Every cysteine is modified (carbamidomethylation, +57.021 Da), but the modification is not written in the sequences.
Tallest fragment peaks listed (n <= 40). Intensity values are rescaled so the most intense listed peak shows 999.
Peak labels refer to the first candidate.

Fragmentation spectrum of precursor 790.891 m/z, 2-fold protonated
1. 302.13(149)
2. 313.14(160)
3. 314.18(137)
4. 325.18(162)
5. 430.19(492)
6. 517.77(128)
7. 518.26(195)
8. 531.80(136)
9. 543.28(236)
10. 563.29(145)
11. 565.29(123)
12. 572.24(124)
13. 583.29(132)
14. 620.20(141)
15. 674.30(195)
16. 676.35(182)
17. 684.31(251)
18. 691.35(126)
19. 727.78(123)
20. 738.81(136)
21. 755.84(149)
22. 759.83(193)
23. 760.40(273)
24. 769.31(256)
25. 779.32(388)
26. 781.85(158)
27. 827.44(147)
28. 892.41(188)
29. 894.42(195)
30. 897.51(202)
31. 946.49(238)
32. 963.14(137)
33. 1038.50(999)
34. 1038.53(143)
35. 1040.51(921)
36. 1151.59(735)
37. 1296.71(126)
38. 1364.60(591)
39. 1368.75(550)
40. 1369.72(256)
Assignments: 302.13 b3, 430.19 b4, 543.28 b5, 563.29 y5, 691.35 y6, 1038.50 y9, 1151.59 y10
Likeliest peptide: TEAQLPYSQGPSFR
Estimated probability: 90%
Modified residues: none; Chemical formula: C70H105N19O23; Calculated monoisotopic mass: 1579.7631 Da; Backbone bonds with an ion: 5 of 13; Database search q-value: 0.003; Measured neutral mass: 1579.767 Da; Order not shown by the fragments: T1-A3, P6-S8, G10-R14

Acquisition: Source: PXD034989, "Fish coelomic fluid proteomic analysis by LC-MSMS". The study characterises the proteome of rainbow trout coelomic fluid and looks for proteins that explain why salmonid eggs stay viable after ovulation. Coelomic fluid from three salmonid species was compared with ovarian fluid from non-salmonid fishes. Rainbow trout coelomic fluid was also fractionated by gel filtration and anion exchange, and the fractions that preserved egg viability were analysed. Proteins were cut into peptides with trypsin. The experiment used timsTOF Pro as its mass spectrometer.